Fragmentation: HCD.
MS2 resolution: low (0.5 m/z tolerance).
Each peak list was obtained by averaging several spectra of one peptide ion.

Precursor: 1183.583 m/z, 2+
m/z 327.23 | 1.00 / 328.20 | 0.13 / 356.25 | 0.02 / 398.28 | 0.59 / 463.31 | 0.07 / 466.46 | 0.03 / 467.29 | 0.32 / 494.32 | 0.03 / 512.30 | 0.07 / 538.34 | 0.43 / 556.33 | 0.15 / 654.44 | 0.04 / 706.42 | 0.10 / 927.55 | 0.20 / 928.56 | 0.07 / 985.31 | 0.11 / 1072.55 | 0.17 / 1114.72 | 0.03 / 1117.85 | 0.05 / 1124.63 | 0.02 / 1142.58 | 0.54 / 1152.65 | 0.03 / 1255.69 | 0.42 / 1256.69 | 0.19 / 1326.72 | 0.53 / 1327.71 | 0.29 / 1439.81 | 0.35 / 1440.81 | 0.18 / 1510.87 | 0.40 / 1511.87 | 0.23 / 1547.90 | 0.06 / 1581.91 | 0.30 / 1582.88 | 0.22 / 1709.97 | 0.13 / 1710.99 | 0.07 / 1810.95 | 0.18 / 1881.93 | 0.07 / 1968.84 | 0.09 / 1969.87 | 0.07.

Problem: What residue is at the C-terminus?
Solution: R (arginine).

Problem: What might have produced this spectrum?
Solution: (+42.01)-AAAAASATQAALALAHDLEDASER (0.99)

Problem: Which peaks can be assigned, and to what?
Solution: 327.23: b4 | 398.28: b5 | 467.29: b6-H2O | 538.34: b7-H2O | 556.33: b7 | 706.42: y6 | 927.55: b11 | 928.56: b11 iso1 | 985.31: y19^2+ | 1124.63: y10-H2O | 1142.58: y10 | 1255.69: y11 | 1256.69: y11 iso1 | 1326.72: y12 | 1327.71: y12 iso1 | 1439.81: y13 | 1440.81: y13 iso1 | 1510.87: y14 | 1511.87: y14 iso1 | 1547.90: b17 | 1581.91: y15 | 1582.88: y15 iso1 | 1709.97: y16 | 1710.99: y16 iso1 | 1810.95: y17 | 1881.93: y18

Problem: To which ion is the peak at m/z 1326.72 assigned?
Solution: Assignment for m/z 1326.72: y12, i.e. the last 12 residues (ALAHDLEDASER), charge 1+.